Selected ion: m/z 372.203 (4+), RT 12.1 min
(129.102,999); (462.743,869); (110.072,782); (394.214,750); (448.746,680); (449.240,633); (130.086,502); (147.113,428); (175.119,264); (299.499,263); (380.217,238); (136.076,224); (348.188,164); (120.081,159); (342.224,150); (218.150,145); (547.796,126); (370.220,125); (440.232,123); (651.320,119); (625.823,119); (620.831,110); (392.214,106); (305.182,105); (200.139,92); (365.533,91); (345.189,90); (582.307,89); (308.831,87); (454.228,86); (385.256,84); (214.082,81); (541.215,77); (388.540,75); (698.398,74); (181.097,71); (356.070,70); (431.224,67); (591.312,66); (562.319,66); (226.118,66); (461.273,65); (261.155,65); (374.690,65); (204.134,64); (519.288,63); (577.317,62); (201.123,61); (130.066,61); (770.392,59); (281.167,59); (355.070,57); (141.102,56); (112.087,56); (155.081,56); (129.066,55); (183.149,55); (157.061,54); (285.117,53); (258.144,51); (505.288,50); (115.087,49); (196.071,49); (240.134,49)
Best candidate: RFTRPEHLGSSAK (prob. 0.99)
Modifications: none | Chemical formula: C64H104N22O19 | Theoretical neutral mass: 1484.7848 Da | Share of listed intensity explained: 62%
What each peak is:
(129.102,999) "y1-H2O"; (462.743,869) "b7 2+"; (110.072,782) "immonium H"; (394.214,750) "b6 2+"; (448.746,680) "none"; (449.240,633) "y5"; (130.086,502) "y1-NH3"; (147.113,428) "y1"; (175.119,264) "none"; (299.499,263) "none"; (380.217,238) "none"; (136.076,224) "none"; (348.188,164) "none"; (120.081,159) "immonium F"; (342.224,150) "none"; (218.150,145) "y2"; (547.796,126) "b9 2+"; (370.220,125) "none"; (440.232,123) "none"; (651.320,119) "none"; (625.823,119) "b11-H2O 2+"; (620.831,110) "none"; (392.214,106) "y4"; (305.182,105) "y3"; (200.139,92) "y2-H2O"; (365.533,91) "b9 3+"; (345.189,90) "none"; (582.307,89) "b10-H2O 2+"; (308.831,87) "b7 3+"; (454.228,86) "b7-NH3 2+"; (385.256,84) "none"; (214.082,81) "none"; (541.215,77) "none"; (388.540,75) "none"; (698.398,74) "none"; (181.097,71) "none"; (356.070,70) "none"; (431.224,67) "y5-H2O"; (591.312,66) "b10 2+"; (562.319,66) "y6"; (226.118,66) "none"; (461.273,65) "none"; (261.155,65) "none"; (374.690,65) "none"; (204.134,64) "none"; (519.288,63) "b8 2+"; (577.317,62) "none"; (201.123,61) "y2-NH3"; (130.066,61) "none"; (770.392,59) "b6-NH3"; (281.167,59) "b4 2+"; (355.070,57) "none"; (141.102,56) "none"; (112.087,56) "immonium R-NH3"; (155.081,56) "none"; (129.066,55) "none"; (183.149,55) "none"; (157.061,54) "none"; (285.117,53) "none"; (258.144,51) "int. LGS"; (505.288,50) "none"; (115.087,49) "none"; (196.071,49) "none"; (240.134,49) "int. LGS-H2O"

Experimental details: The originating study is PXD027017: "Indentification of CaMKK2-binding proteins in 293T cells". The sample was taken from Homo sapiens. Sample details: strain: HEK293T; material: cells; genotype: overexpression of Flag-CaMKK2; treatment: pull-down with bait Flag-CaMKK2; extract: anti-Flag immunoprecipitate. Protease for the digest: trypsin. Fragmentation: HCD; instrument: Q Exactive.